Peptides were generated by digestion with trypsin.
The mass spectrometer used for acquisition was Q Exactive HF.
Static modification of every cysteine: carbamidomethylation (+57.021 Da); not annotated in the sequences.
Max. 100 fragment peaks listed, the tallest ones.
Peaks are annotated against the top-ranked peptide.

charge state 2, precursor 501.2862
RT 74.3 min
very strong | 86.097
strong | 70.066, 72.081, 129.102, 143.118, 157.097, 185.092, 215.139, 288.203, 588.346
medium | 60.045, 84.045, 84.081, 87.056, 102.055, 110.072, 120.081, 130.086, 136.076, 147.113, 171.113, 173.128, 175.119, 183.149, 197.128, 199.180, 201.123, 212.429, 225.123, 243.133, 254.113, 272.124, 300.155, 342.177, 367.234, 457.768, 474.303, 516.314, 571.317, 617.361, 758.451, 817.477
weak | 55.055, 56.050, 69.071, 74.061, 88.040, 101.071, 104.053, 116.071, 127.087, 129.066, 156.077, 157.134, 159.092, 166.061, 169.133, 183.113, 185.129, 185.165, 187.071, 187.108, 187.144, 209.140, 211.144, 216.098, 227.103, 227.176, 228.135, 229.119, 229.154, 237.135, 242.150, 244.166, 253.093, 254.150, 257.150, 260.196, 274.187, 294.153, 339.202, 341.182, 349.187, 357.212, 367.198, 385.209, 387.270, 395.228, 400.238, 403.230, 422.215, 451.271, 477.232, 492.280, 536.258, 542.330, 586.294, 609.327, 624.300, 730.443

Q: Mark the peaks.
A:
y1: 175.119
y2: 288.203
y3: 403.230
y4: 516.314
y5: 617.361
y6: 730.443
y7: 817.477
y8 2+: 457.768
b2: 185.092
b3: 272.124
b4: 385.209
y6-NH3 2+: 357.212
y7-H2O 2+: 400.238
b3-H2O: 254.113
b4-H2O: 367.198
a1: 60.045
a2: 157.097
precursor-H2O 2+: 492.280
int SL-CO: 173.128
int SL-H2O: 183.113
int LT-CO: 187.144
int LT-H2O: 197.128
int SL: 201.123
int LT: 215.139
int LD: 229.119
immonium P: 70.066
immonium T: 74.061
immonium L/I: 86.097
immonium D: 88.040

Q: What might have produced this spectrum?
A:
1. SPSLTLDLR	0.99
Probably mixed in: ELGINSLVR/2 at m/z 500.79, with b2 243.133, y2 274.187, b3 300.155, y3 387.270, y4 474.303, y5 588.346, y7 758.451